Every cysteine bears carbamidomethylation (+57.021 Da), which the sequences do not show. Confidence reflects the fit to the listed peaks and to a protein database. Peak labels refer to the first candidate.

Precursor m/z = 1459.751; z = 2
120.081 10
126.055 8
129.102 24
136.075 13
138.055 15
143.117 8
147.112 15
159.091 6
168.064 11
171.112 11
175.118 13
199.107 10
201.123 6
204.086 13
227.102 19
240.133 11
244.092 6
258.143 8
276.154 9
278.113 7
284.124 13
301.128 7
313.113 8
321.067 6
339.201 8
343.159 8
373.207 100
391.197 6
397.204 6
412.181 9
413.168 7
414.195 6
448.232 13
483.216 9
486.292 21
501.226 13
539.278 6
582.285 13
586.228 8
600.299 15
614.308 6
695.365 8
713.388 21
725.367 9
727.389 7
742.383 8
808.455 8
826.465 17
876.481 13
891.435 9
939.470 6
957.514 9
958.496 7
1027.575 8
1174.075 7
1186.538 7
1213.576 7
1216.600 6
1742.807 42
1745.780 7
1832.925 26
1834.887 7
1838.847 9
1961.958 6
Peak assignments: [(129.10, "y1-H2O"), (136.08, "Y immonium"), (143.12, "a2"), (147.11, "y1"), (171.11, "b2"), (199.11, "int. PE-CO"), (201.12, "int. LS"), (227.10, "int. PE"), (244.09, "int. DQ"), (258.14, "a3"), (276.15, "y2"), (278.11, "int. YN"), (284.12, "int. PDA"), (343.16, "int. VDQ"), (373.21, "y3"), (391.20, "int. YNL"), (413.17, "int. PDAE"), (414.20, "b4"), (483.22, "b5-H2O"), (486.29, "y4"), (501.23, "b5"), (582.29, "b6-H2O"), (600.30, "b6"), (695.37, "b7-H2O"), (713.39, "b7"), (808.46, "b8-H2O"), (826.47, "b8"), (876.48, "y7"), (957.51, "b9"), (1832.93, "y17")]
Possible identities:
1) AVDQSVLLMKPDAELSASSVYNLLPEK picked at isotope +1 (50%)

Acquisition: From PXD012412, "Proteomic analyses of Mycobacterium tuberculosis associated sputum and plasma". Species listed for the study: Mycobacterium tuberculosis and Homo sapiens. Cleavage enzyme: trypsin. Recorded with HCD fragmentation (instrument: Q Exactive).